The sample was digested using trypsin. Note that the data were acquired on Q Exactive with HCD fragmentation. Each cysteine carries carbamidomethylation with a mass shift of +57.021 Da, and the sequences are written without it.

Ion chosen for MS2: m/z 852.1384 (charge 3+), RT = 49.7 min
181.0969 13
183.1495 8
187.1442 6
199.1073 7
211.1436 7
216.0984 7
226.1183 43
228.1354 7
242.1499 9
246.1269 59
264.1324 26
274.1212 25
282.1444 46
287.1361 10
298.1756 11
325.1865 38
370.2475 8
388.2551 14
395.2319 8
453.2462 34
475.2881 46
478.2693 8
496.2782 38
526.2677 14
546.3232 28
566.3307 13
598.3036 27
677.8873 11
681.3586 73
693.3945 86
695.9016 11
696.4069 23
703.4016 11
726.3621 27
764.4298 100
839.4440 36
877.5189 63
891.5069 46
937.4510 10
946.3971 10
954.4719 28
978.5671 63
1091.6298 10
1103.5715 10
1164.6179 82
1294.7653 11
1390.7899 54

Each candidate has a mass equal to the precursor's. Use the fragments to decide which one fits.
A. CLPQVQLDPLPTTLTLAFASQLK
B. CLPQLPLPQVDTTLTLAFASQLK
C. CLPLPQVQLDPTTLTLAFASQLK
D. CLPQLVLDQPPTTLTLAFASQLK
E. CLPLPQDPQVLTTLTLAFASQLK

Pick A, CLPQVQLDPLPTTLTLAFASQLK. Ion types: b and y; matched: 15 for A, 9 for B, 12 for C, 12 for D and 9 for E.

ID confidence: almost certain, 99%
Matched peaks:
181.0969	int PT-H2O
183.1495	int LP-CO
199.1073	int PT
211.1436	int LP
216.0984	int SQ
226.1183	int PQ
228.1354	int QV
242.1499	int QL
246.1269	a2
274.1212	b2
287.1361	int ASQ
325.1865	int PQV
370.2475	y3-H2O
388.2551	y3
453.2462	int PQVQ
475.2881	y4
546.3232	y5
566.3307	int PQVQL
598.3036	b5
681.3586	int PQVQLD
693.3945	y6
695.9016	y13++
726.3621	b6
764.4298	y7
839.4440	b7
877.5189	y8
937.4510	b8-NH3
954.4719	b8
978.5671	y9
1164.6179	b10
1390.7899	y13